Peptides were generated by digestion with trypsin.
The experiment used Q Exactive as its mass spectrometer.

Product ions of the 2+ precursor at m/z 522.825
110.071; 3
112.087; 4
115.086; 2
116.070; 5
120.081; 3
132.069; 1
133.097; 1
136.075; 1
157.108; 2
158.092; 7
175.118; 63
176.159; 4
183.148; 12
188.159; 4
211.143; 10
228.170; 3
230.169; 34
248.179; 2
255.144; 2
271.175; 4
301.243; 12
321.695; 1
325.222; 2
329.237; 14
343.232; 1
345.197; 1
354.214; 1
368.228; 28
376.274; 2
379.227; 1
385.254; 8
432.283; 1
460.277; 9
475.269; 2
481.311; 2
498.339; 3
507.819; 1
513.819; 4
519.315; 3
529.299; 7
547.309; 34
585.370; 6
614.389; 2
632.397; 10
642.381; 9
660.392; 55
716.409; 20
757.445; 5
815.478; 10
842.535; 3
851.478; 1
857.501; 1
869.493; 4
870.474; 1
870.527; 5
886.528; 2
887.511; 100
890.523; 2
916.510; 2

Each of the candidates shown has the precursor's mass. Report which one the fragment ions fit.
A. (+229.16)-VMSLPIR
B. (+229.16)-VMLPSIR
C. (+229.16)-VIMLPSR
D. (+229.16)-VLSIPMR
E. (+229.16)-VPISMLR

Pick A, (+229.16)-VMSLPIR.

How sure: 99%
Peak identities:
112.087  imm(R-NH3)
157.108  y1-H2O
158.092  y1-NH3
175.118  y1
183.148  internal LP-CO
211.143  internal LP
230.169  intact tag
271.175  y2-NH3
301.243  a1
329.237  b1
368.228  y3-NH3
385.254  y3
432.283  a2
460.277  b2
481.311  y4-NH3
498.339  y4
513.819  parent-H2O++
519.315  a3
529.299  b3-H2O
547.309  b3
585.370  y5
632.397  a4
642.381  b4-H2O
660.392  b4
716.409  y6
757.445  b5
842.535  a6
870.527  b6